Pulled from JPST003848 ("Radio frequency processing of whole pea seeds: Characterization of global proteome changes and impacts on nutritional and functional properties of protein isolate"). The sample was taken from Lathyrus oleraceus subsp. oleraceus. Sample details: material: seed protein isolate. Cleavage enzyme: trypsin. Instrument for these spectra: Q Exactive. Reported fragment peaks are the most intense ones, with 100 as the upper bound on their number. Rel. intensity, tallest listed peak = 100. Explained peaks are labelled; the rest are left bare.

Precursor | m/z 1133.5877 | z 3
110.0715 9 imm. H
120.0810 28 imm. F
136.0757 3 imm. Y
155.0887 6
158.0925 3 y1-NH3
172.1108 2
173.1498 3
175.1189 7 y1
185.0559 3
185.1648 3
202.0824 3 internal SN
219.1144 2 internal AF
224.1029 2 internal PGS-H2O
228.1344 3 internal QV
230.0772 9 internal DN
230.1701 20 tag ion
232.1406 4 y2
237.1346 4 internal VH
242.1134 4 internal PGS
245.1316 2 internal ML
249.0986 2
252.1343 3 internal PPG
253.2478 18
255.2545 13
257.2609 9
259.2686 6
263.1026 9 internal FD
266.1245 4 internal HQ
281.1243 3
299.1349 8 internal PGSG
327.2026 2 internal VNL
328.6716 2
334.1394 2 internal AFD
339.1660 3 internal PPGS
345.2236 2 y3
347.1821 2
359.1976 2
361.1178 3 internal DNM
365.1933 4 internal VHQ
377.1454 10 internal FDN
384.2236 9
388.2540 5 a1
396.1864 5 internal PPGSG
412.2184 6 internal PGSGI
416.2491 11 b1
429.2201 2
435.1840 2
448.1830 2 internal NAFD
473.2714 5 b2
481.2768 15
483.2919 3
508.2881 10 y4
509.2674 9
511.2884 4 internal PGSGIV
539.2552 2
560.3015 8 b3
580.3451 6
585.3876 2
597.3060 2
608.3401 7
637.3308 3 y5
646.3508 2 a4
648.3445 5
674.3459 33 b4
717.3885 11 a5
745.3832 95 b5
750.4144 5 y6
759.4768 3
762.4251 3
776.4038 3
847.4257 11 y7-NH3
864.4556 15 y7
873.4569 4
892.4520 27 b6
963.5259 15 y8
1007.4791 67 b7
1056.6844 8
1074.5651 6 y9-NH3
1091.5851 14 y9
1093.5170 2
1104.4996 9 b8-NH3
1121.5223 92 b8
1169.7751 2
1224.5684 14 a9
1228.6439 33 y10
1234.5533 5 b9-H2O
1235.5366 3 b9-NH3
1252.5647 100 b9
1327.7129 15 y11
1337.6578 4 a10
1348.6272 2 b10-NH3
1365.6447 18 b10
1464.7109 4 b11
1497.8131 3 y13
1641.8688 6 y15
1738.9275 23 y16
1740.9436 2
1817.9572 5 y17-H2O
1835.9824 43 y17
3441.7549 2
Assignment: [TMT6plex]-WGSNAFDNMLVVPPGSGIVHQVNLEYLGR - confident
Modified residues: a TMT 6/10/11-plex tag on the N-terminus
Organism: Pisum sativum
Precursor neutral mass: 3397.741 Da